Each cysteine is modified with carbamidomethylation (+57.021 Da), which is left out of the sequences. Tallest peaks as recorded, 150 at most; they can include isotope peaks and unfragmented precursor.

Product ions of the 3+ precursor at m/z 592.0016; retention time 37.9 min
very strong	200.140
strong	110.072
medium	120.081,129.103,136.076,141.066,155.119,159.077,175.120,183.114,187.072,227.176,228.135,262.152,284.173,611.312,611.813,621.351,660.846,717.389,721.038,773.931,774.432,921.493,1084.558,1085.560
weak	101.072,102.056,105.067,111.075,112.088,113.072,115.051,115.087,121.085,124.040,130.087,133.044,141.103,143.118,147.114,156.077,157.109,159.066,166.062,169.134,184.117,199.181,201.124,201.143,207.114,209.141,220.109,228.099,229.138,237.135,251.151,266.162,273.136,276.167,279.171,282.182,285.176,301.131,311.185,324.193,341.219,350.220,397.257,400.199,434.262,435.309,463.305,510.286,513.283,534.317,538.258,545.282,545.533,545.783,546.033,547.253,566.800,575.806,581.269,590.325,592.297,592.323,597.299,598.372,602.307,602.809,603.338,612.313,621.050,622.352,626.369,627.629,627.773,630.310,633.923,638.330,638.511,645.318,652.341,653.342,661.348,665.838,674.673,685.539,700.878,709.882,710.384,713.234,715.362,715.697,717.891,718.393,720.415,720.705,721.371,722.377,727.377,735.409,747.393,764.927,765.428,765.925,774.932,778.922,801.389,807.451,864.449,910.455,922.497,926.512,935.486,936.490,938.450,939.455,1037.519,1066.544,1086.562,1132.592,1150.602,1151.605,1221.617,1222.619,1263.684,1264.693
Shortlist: {"NILLVHYNSVSHLHK": 0.99}
Molecular formula: C81H128N24O21
Precursor mass error: +8.1 ppm
Measured neutral mass: 1772.983 Da
Order taken from the database: N1-I2
Explained peaks:
  110.072 immonium H
  111.075 immonium H isotope
  129.103 y1-H2O
  130.087 y1-NH3
  136.076 immonium Y
  147.114 y1
  199.181 int(IL-CO)
  200.140 a2
  201.143 a2 isotope
  209.141 int(VH-CO)
  227.176 int(IL)
  228.135 b2
  229.138 b2 isotope
  237.135 int(VH)
  251.151 int(HL)
  266.162 y2-H2O
  273.136 int(HY-CO)
  284.173 y2
  285.176 y2 isotope
  301.131 int(HY)
  324.193 b3-NH3
  341.219 b3
  350.220 int(LVH)
  397.257 y3
  400.199 int(VHY)
  463.305 int(LLVH)
  513.283 int(LVHY)
  534.317 y4
  602.307 y10-H2O++
  602.809 y10-H2O++ isotope
  603.338 y5-H2O
  611.312 y10++
  611.813 y10++ isotope
  612.313 y10++ 2nd isotope
  621.351 y5
  622.352 y5 isotope
  660.846 y11++
  661.348 y11++ isotope
  717.389 y12++
  717.891 y12++ isotope
  718.393 y12++ 2nd isotope
  720.415 y6
  764.927 y13-H2O++
  765.428 y13-H2O++ isotope
  765.925 y13-H2O++ 2nd isotope
  773.931 y13++
  774.432 y13++ isotope
  774.932 y13++ 2nd isotope
  807.451 y7
  921.493 y8
  922.497 y8 isotope
  1066.544 y9-H2O
  1084.558 y9
  1085.560 y9 isotope
  1086.562 y9 2nd isotope
  1221.617 y10
  1222.619 y10 isotope

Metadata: The sample under study is from Homo sapiens. Experimental condition: strain: HEK293; material: cells; fraction: 12. Cleaved with trypsin. Ion dissociation was performed by HCD.